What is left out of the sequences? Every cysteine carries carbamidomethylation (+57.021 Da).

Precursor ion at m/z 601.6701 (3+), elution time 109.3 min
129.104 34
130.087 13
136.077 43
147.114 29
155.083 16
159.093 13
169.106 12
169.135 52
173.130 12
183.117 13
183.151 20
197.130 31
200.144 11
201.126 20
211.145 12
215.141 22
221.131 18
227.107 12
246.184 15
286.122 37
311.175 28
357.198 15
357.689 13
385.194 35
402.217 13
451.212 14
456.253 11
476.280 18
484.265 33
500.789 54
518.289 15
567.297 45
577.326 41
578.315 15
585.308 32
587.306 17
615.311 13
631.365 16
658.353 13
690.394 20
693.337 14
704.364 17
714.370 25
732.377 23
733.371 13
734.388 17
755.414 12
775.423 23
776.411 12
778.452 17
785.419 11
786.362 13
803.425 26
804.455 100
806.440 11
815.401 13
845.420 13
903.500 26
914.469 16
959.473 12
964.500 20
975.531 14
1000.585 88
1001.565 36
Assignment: PGMVVTFAPVNITTEVK
Confidence: 0.99
Modified residues: none
Precursor error: +13.1 ppm
Share of listed intensity explained: 63%
Source protein: Elongation factor 1-alpha 2 (EEF1A2, Q05639)
Protein positions: 274-290
Precursor neutral mass: 1801.988 Da
Matched peaks:
129.104 34 y1-H2O
130.087 13 y1-NH3
136.077 43 ?
147.114 29 y1
155.083 16 b2
159.093 13 ?
169.106 12 ?
169.135 52 int(PV-CO)
173.130 12 int(VT-CO)
183.117 13 ?
183.151 20 ?
197.130 31 int(PV)
200.144 11 ?
201.126 20 int(VT)
211.145 12 ?
215.141 22 int(IT)
221.131 18 ?
227.107 12 ?
246.184 15 y2
286.122 37 b3
311.175 28 int(PVN)
357.198 15 a4
357.689 13 ?
385.194 35 b4
402.217 13 ?
451.212 14 ?
456.253 11 ?
476.280 18 y4
484.265 33 b5
500.789 54 y9^2
518.289 15 ?
567.297 45 b6-H2O
577.326 41 y5
578.315 15 ?
585.308 32 b6
587.306 17 ?
615.311 13 ?
631.365 16 ?
658.353 13 ?
690.394 20 y6
693.337 14 ?
704.364 17 ?
714.370 25 b7-H2O
732.377 23 b7
733.371 13 ?
734.388 17 ?
755.414 12 ?
775.423 23 a8
776.411 12 ?
778.452 17 ?
785.419 11 b8-H2O
786.362 13 ?
803.425 26 b8
804.455 100 y7
806.440 11 ?
815.401 13 ?
845.420 13 ?
903.500 26 y8
914.469 16 ?
959.473 12 ?
964.500 20 ?
975.531 14 ?
1000.585 88 y9
1001.565 36 ?

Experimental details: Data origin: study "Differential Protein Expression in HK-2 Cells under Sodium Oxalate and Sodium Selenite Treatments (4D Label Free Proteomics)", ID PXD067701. Organism of origin: Homo sapiens. Recorded for this sample: strain: HK-2; material: cells. The peptides come from proteins digested with trypsin. Instrument = Q Exactive; fragmentation = HCD.